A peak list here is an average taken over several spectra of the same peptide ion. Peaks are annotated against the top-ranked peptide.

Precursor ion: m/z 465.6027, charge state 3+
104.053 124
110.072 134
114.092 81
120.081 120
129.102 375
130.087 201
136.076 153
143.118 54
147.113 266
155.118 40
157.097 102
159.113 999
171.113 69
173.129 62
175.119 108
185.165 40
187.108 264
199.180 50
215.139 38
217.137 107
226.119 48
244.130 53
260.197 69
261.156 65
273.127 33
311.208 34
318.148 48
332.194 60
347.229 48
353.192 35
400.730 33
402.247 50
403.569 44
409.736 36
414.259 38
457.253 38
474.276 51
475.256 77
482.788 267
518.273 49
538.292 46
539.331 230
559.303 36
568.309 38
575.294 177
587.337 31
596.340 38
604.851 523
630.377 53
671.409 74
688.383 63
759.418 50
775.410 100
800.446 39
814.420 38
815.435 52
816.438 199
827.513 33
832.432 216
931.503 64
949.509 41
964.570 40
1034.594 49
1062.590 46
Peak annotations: 104.053 is Imm-M; 110.072 is Imm-H; 129.102 is y1-H2O; 130.087 is y1-NH3; 147.113 is y1; 159.113 is a2; 187.108 is b2; 260.197 is y2; 318.148 is b3; 347.229 is y3; 403.569 is y10(3+); 414.259 is y7(2+); 474.276 is y8-NH3(2+); 482.788 is y8(2+); 538.292 is internal MLHR; 539.331 is y9(2+); 559.303 is b10-H2O(2+); 596.340 is y10-NH3(2+); 604.851 is y10(2+); 671.409 is y6; 827.513 is y7; 964.570 is y8
Best candidate: SVMLHRPNLSLK (0.99)
Modifications: none; Chemical formula: C61H107N19O16S; Calculated mass: 1393.7864 Da; Explained intensity: 58%; Cleavages seen: 8 of 11

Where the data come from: The sample derives from Escherichia coli. The spectra were recorded with HCD fragmentation.